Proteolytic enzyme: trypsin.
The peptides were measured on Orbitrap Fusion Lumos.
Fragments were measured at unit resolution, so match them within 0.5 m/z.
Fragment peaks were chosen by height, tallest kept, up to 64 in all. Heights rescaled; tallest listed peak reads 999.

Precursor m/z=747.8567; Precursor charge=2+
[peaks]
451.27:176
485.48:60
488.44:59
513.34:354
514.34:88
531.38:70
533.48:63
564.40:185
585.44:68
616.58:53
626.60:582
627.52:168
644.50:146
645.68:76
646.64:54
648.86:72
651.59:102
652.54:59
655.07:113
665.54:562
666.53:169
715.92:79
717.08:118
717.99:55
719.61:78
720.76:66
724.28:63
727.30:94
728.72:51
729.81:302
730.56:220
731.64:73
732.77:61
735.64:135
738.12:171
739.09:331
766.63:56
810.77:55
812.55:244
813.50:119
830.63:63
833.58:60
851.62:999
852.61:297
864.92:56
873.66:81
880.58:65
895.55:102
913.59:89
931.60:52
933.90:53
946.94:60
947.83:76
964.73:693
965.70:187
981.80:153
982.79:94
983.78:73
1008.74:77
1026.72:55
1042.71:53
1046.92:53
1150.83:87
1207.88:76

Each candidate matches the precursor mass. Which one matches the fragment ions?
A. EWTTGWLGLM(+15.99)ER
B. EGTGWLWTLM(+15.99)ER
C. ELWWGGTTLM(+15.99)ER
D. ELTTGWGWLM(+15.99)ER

Option B. The b and y ion matches total 3 for A, 12 for B, 10 for C and 4 for D.

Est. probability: 0.99
Peak labels: y3 at 451.27; b5-H2O at 513.34; b5-H2O iso1 at 514.34; b5 at 531.38; y4 at 564.40; b6 at 644.50; b6 iso1 at 645.68; y10^2+ at 655.07; y5 at 665.54; y5 iso1 at 666.53; precursor-H2O^2+ at 739.09; b7-H2O at 812.55; b7-H2O iso1 at 813.50; b7 at 830.63; y6-H2O at 833.58; y6 at 851.62; y6 iso1 at 852.61; b8-H2O at 913.59; b8 at 931.60; y7 at 964.73; y7 iso1 at 965.70; b9-H2O at 1026.72; y8 at 1150.83; y9 at 1207.88